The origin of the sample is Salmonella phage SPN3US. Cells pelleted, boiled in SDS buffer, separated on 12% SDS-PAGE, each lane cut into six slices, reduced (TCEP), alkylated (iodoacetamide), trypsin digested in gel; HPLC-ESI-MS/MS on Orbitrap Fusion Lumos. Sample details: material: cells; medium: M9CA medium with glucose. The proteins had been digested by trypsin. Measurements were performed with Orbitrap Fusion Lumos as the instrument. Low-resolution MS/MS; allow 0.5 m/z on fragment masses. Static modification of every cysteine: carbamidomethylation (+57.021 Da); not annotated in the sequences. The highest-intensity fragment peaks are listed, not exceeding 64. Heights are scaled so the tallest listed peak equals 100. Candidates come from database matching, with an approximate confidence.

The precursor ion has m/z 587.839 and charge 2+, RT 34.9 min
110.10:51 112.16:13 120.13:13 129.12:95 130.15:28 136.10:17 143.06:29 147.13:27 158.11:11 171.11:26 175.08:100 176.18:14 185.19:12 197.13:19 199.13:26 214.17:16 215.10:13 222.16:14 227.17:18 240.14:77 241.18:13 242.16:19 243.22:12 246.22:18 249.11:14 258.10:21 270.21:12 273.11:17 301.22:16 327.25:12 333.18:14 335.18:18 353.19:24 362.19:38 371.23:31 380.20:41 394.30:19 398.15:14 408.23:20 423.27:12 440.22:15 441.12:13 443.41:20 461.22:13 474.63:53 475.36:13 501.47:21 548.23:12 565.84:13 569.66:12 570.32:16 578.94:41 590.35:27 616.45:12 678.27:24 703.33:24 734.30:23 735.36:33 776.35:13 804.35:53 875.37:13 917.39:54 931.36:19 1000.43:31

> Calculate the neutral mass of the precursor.
The m/z less the proton mass (1.00728), all multiplied by 2, is 1173.663 Da.

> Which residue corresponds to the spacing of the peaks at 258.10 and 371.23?
A gap of 113.13 fits leucine or isoleucine (L/I), residue mass 113.08.

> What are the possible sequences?
EKLTIEQSVK
Probability: 0.98
Other possibilities: none

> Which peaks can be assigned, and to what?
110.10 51 ?
112.16 13 ?
120.13 13 ?
129.12 95 y1-H2O
130.15 28 ?
136.10 17 ?
143.06 29 ?
147.13 27 y1
158.11 11 ?
171.11 26 ?
175.08 100 ?
176.18 14 ?
185.19 12 ?
197.13 19 ?
199.13 26 ?
214.17 16 ?
215.10 13 ?
222.16 14 ?
227.17 18 ?
240.14 77 b2-H2O
241.18 13 ?
242.16 19 ?
243.22 12 ?
246.22 18 y2
249.11 14 ?
258.10 21 b2
270.21 12 ?
273.11 17 ?
301.22 16 ?
327.25 12 ?
333.18 14 y3
335.18 18 ?
353.19 24 b3-H2O
362.19 38 ?
371.23 31 b3
380.20 41 ?
394.30 19 ?
398.15 14 ?
408.23 20 ?
423.27 12 ?
440.22 15 ?
441.12 13 ?
443.41 20 ?
461.22 13 y4
474.63 53 ?
475.36 13 ?
501.47 21 ?
548.23 12 ?
565.84 13 ?
569.66 12 ?
570.32 16 ?
578.94 41 p-H2O^2+
590.35 27 y5
616.45 12 ?
678.27 24 ?
703.33 24 y6
734.30 23 ?
735.36 33 ?
776.35 13 ?
804.35 53 y7
875.37 13 ?
917.39 54 y8
931.36 19 ?
1000.43 31 ?

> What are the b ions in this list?
b2 and b3.

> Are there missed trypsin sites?
Missed cleavages: 1; C-terminal to K2.